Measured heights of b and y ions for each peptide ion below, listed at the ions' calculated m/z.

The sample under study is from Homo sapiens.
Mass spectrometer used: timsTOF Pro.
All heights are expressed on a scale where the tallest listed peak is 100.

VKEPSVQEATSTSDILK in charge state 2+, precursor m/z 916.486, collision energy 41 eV
228.171	100	b2
357.213	56	b3
373.281	55	y3
454.266	42	b4
488.308	56	y4
640.366	65	b6
763.420	79	y7
768.425	33	b7
1378.706	28	y13
1475.759	37	y14
1685.859	26	b16

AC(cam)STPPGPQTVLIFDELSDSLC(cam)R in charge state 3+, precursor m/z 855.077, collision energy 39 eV
232.075	42	b2
420.155	100	b4
448.234	56	y3
490.229	69	y8++
535.266	67	y4
650.293	40	y5
671.282	43	b7
734.361	21	y12++
737.325	55	y6
768.334	77	b8
850.409	54	y7
898.448	31	y15++
979.451	27	y8
997.441	73	b10
1024.012	29	y18++
1072.538	97	y19++
1094.478	41	y9
1096.509	18	b11
1209.593	38	b12
1241.547	80	y10
1322.677	29	b13
1354.631	54	y11

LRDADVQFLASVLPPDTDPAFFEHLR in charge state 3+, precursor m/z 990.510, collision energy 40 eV
399.709	11	b7++
456.257	41	b4
473.243	49	b8++
529.785	63	b9++
565.304	100	b10++
608.820	63	b11++
658.354	53	b12++
670.352	37	b6
714.896	24	b13++
763.422	36	b14++
771.373	55	y13++
798.410	45	b7
827.915	48	y14++
848.441	36	y6
945.479	29	b8
1016.531	23	y8
1058.563	16	b9
1061.544	26	b20++
1129.600	30	b10
1216.632	36	b11
1315.700	32	b12
1428.785	36	b13
1444.686	15	y12
1541.738	55	y13

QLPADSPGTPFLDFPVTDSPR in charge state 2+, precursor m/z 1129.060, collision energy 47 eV
339.203	65	b3
525.267	55	b5
575.278	42	y5
612.299	100	b6
766.373	83	b8
771.400	16	y7
867.421	75	b9
918.468	36	y8
1033.495	24	y9
1390.700	49	y12

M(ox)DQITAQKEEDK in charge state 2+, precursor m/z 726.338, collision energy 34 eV
391.128	100	b3
504.212	64	b4
520.225	52	y4
648.320	61	y5
847.416	87	y7
948.463	22	y8
1189.606	89	y10
1190.536	53	b10

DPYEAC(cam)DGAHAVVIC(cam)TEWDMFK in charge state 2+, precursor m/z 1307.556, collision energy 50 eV
376.150	76	b3
505.193	82	b4
540.249	62	y4
576.230	83	b5
726.328	81	y5
736.261	100	b6
851.288	72	b7
855.371	87	y6
979.346	32	b9
1116.405	45	b10
1116.449	59	y8
1286.511	59	b12
1328.601	9	y10
1385.579	76	b13

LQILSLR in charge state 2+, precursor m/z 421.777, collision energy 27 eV
242.150	16	b2
288.203	35	y2
355.234	16	b3
375.235	19	y3
468.318	12	b4
488.319	45	y4
555.350	5	b5
601.403	52	y5
729.462	100	y6

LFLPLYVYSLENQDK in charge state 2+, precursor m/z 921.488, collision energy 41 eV
374.244	81	b3
390.198	71	y3
504.241	9	y4
747.444	73	b6
833.400	100	y7
1095.532	42	y9
1258.595	51	y10
1468.732	47	y12

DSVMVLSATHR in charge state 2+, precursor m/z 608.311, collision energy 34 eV
302.135	25	b3
312.178	38	y2
413.226	37	y3
433.175	23	b4
532.244	32	b5
571.295	52	y5
684.379	100	y6
783.447	29	y7
914.488	38	y8
1013.556	22	y9

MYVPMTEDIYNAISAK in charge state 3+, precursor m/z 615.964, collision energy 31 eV
394.180	60	b3
418.266	46	y4
489.303	64	y5
491.232	34	b4
603.346	40	y6
723.320	52	b6
726.856	100	y13++
766.409	50	y7
994.520	40	y9
1224.611	25	y11